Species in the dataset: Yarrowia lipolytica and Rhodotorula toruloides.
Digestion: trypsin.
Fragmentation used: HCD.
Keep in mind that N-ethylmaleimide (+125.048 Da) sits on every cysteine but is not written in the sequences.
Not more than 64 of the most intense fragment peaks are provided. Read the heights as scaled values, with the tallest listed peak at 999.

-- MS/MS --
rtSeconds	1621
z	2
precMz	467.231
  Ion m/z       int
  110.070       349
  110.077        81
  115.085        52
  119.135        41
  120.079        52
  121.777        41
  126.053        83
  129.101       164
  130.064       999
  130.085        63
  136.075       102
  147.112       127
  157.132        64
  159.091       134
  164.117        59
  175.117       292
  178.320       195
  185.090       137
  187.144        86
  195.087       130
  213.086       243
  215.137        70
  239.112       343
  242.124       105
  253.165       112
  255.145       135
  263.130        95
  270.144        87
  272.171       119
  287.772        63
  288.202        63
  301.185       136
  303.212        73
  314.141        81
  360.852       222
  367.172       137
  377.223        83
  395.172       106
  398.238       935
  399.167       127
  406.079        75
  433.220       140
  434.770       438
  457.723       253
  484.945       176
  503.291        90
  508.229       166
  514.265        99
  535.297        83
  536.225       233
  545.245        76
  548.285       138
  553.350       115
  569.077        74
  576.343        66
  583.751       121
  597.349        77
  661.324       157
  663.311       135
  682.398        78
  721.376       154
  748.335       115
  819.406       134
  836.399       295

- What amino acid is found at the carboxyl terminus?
  Lysine, K.

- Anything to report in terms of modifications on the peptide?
  No, none.

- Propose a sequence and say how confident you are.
  1) PDWHPPGK 99%

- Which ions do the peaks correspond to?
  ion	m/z
imm. H	110.070
y1-H2O	129.101
y1-NH3	130.085
y1	147.112
imm. W	159.091
a2	185.090
b2	213.086
y3	301.185
y4	398.238
b3	399.167
a4	508.229
y5	535.297
b4	536.225
y6	721.376
y7	836.399

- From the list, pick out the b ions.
  b2, b3 and b4.